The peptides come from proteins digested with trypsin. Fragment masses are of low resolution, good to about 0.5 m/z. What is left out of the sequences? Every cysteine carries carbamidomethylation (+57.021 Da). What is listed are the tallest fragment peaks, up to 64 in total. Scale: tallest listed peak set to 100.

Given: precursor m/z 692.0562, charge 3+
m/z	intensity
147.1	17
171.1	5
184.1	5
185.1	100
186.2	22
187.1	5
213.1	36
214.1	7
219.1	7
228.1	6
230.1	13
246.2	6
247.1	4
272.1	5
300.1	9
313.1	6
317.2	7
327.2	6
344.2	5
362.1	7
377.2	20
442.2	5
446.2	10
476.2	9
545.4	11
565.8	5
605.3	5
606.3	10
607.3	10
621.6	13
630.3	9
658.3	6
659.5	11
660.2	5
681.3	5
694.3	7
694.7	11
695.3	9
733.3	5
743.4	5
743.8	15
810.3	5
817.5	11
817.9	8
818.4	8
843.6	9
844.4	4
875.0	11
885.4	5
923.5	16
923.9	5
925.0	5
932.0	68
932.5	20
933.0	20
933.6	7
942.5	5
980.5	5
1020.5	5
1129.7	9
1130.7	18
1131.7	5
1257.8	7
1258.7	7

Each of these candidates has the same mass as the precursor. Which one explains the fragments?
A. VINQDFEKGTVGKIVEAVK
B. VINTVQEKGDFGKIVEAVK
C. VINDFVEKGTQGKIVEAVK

C, i.e. VINDFVEKGTQGKIVEAVK. Looking at matched b and y ions, we get 13 for A, 11 for B and 18 for C.

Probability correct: 99%
Fragment annotation: 185.1 a2+, 932.0 y17++, 213.1 b2+, 377.2 y11+++, 147.1 y1+, 743.8 y14++, 621.6 y17+++, 817.5 b7+ or y15++, 545.4 y5+, 875.0 y16++, 446.2 y4+, 607.3 b11-H2O++, 300.1 y3-NH3+, 843.6 y8+, 1129.7 y11+, 1257.8 y12+, 317.2 y3+, 658.3 y6+, 246.2 y2+, 228.1 y2-H2O+, 327.2 b3+, 565.8 y11++, 442.2 b4+, 844.4 y8+ M+1